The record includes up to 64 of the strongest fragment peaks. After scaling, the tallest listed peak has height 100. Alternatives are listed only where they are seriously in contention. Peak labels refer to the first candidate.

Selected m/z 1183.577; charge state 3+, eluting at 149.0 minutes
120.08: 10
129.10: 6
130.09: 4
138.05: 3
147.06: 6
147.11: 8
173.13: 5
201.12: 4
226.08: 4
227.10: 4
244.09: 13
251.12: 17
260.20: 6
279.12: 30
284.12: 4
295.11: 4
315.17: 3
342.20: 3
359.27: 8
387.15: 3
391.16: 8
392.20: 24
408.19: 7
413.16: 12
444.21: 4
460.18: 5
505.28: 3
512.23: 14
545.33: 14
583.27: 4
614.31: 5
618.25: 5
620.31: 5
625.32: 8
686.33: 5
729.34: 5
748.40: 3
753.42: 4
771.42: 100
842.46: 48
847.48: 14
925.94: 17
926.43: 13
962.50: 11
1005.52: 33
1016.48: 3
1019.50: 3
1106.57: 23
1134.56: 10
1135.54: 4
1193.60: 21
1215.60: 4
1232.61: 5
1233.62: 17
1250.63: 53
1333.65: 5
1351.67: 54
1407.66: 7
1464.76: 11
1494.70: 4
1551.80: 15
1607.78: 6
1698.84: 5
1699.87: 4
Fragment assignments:
147.11 → y1 +K
260.20 → y2 +L
359.27 → y3 +V
545.33 → y5 +GE
771.42 → y7 +PE
842.46 → y8 +A
1005.52 → y9 +Y
1106.57 → y10 +T
1193.60 → y11 +S
1250.63 → y12 +G
1351.67 → y13 +T
1464.76 → y14 +I
1551.80 → y15 +S
1698.84 → y16 +F
279.12 → b2 +MF
392.20 → b3 +I
505.28 → b4 +I
620.31 → b5 +D
748.40 → b6 +K
847.48 → b7 +V
962.50 → b8 +D
1134.56 → b10 +GD
1233.62 → b11 +V
1407.66 → b12 +C[Propionamide]
1494.70 → b13 +S
1607.78 → b14 +L
925.94 → b16^2 +NE
129.10 → y1-H2O
130.09 → y1-NH3
753.42 → y7-H2O
1232.61 → y12-H2O
1333.65 → y13-H2O
1215.60 → b11-H2O
251.12 → a2
173.13 → internal-SL-CO
201.12 → internal-SL
226.08 → internal-NE-H2O
227.10 → internal-PE
244.09 → internal-NE
284.12 → internal-PEG
315.17 → internal-SLN
342.20 → internal-IID
387.15 → internal-VDGD
391.16 → internal-NEF
413.16 → internal-PEGE
444.21 → internal-SLNE
512.23 → internal-PEGEV
625.32 → internal-PEGEVL
120.08 → imm F
Proposed peptide: MFIIDKVDGDVC[Propionamide]SLNEFSITGSTYAPEGEVLK (75%)

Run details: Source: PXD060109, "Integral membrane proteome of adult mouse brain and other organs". The sample analysed here came from Mus musculus. The sample: genotype: wild type; material: skeletal muscle; extract: integral membrane fraction (carbonate-extracted); time: adult. Enzymatic digestion was performed using trypsin.